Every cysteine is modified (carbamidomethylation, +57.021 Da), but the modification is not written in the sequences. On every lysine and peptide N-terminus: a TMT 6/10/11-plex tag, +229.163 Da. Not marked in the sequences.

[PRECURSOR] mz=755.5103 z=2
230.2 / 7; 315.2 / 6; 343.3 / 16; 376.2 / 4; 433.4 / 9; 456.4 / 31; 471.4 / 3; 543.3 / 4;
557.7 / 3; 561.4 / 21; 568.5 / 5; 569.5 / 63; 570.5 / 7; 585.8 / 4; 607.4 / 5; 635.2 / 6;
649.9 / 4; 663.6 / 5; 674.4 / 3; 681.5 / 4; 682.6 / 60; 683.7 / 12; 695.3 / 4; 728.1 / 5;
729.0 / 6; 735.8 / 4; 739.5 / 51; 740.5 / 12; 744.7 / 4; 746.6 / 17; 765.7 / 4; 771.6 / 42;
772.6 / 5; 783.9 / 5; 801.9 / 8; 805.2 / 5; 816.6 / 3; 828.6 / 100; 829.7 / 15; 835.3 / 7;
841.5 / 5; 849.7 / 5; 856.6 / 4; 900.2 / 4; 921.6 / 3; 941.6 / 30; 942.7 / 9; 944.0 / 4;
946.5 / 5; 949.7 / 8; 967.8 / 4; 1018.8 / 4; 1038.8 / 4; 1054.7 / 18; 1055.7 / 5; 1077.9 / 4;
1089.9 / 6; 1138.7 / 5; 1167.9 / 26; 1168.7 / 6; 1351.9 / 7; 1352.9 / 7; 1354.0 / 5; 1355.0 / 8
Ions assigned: 376.2 -> y1 | 433.4 -> y2 | 561.4 -> y4 | 674.4 -> y5 | 771.6 -> y6 | 828.6 -> y7 | 941.6 -> y8 | 471.4 -> y8++ | 1054.7 -> y9 | 1167.9 -> y10 | 343.3 -> b1 | 456.4 -> b2 | 569.5 -> b3 | 682.6 -> b4 | 739.5 -> b5 | 949.7 -> b7 | 1077.9 -> b9 | 543.3 -> y4-H2O | 315.2 -> a1 | 746.6 -> precursor-H2O++ | 570.5 -> b3 iso1 | 683.7 -> b4 iso1 | 740.5 -> b5 iso1 | 772.6 -> y6 iso1 | 829.7 -> y7 iso1 | 942.7 -> y8 iso1 | 1055.7 -> y9 iso1 | 1168.7 -> y10 iso1
Top candidate: ILLLGPIGAGK
Probability correct: 99%
Runners-up: none
Modifications: only the fixed ones; Calculated monoisotopic mass: 1509.0060 Da; Backbone bonds with an ion: 9 of 10; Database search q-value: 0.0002; From protein: Interferon-induced protein 44 (IFI44, Q8TCB0); Location: 189-199; Organism: Homo sapiens; Neutral mass: 1509.006 Da; Order not shown by the fragments: G8-A9

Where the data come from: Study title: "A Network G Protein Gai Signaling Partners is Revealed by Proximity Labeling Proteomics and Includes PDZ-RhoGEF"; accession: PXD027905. The specimen is from Homo sapiens. Digestion: trypsin. Peptides were fragmented with CID and the spectra were recorded on Orbitrap Fusion. Expect fragment mass errors of up to 0.5 m/z.